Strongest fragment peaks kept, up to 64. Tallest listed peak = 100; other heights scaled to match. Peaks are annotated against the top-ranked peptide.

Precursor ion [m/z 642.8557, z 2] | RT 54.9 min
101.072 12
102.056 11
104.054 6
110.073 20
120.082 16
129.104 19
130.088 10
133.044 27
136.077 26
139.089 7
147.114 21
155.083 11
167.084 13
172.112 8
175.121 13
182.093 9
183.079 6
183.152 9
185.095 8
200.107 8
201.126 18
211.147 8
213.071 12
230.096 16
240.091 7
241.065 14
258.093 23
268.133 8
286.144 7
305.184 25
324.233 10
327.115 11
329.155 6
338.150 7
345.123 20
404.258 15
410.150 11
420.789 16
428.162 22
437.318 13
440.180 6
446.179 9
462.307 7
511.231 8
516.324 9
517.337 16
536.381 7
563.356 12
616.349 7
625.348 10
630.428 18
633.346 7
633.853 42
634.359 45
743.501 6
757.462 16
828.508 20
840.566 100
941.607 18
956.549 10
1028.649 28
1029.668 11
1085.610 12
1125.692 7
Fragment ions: y1 +R 175.121, y4 +DIL 516.324, y6 +LQ 757.462, y7 +A 828.508, y8 +Q 956.549, y9 +E 1085.610, b2 +QA 200.107, b3 +E 329.155, b2-H2O 182.093, b2-NH3 183.079, b4-NH3 440.180, b5-NH3 511.231, a1 101.072, a2 172.112, precursor-H2O²⁺ 633.853, imm E 102.056, precursor-H2O²⁺ iso1 634.359
First choice: QAEQALQDILR
Match confidence: 0.90
Modified residues: none
Molecular formula: C54H93N17O19
Mass error: +10.5 ppm
Protein's organism: Homo sapiens
Measured neutral mass: 1283.697 Da
Specificity: one end was not made by the enzyme
Order taken from the database: Q1-A2, L6-Q7, D8-L10

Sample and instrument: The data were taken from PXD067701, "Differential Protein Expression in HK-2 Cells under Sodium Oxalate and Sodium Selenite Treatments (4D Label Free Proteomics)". Species: Homo sapiens. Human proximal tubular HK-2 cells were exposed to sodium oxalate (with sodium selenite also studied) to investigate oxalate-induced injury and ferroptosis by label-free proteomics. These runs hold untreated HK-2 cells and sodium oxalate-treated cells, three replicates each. Sample details: strain: HK-2; material: cells; treatment: sodium oxalate. Cleaved with trypsin. Instrument: Q Exactive, HCD.